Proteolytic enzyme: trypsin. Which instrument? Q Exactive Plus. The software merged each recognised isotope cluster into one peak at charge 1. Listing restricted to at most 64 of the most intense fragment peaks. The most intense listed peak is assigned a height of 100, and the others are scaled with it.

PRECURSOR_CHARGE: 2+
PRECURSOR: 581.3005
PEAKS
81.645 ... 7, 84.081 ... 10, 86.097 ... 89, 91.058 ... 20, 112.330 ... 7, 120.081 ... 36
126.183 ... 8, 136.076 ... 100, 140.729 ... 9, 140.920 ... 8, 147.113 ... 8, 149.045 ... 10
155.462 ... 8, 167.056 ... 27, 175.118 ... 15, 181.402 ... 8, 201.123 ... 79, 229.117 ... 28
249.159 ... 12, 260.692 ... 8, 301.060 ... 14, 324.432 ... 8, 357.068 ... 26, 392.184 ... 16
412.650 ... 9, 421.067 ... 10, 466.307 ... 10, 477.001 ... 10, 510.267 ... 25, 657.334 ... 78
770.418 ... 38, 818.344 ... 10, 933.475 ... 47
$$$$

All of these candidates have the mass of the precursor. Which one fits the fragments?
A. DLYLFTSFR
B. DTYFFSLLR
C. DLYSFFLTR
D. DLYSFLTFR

Candidate A: DLYLFTSFR.

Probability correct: 99%
Ions assigned: 86.097 (immonium L/I) | 120.081 (immonium F) | 136.076 (immonium Y) | 175.118 (y1) | 201.123 (a2) | 229.117 (b2) | 392.184 (b3) | 510.267 (y4) | 657.334 (y5) | 770.418 (y6) | 933.475 (y7)